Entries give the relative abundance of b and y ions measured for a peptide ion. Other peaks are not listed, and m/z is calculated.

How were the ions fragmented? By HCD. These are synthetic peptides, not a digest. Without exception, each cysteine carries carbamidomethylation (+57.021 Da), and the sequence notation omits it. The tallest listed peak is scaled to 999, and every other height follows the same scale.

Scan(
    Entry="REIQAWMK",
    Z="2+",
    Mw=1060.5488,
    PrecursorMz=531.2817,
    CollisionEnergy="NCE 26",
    ions=[(147.11,539,"y1"),(264.15,10,"b4++"),(278.15,509,"y2"),(286.15,10,"b2"),(299.67,10,"b5++"),(392.71,170,"b6++"),(399.24,20,"b3"),(458.23,30,"b7++"),(464.23,130,"y3"),(527.29,160,"b4"),(535.27,80,"y4"),(598.33,609,"b5"),(663.33,10,"y5"),(776.41,20,"y6"),(784.41,999,"b6"),(905.45,30,"y7"),(915.45,809,"b7")]
)

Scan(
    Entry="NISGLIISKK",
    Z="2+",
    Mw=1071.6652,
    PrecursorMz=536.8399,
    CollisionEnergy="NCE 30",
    ions=[(147.11,30,"y1"),(228.13,270,"b2"),(275.21,20,"y2"),(315.17,40,"b3"),(362.24,80,"y3"),(372.19,10,"b4"),(423.28,60,"y8++"),(475.32,60,"y4"),(479.82,60,"y9++"),(588.41,70,"y5"),(598.36,20,"b6"),(701.49,20,"y6"),(758.51,150,"y7"),(845.55,999,"y8"),(958.63,10,"y9")]
)

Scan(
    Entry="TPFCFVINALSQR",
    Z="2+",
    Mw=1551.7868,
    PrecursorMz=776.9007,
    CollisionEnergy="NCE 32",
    ions=[(175.12,130,"y1"),(199.11,270,"b2"),(303.18,40,"y2"),(346.18,250,"b3"),(390.21,210,"y3"),(503.29,140,"y4"),(506.21,240,"b4"),(574.33,210,"y5"),(604.32,30,"y10++"),(653.28,150,"b5"),(677.85,30,"y11++"),(688.37,639,"y6"),(726.38,200,"y12++"),(752.34,120,"b6"),(801.46,999,"y7"),(865.43,40,"b7"),(900.53,839,"y8"),(1047.59,859,"y9"),(1050.51,40,"b9"),(1207.63,899,"y10"),(1354.69,509,"y11")]
)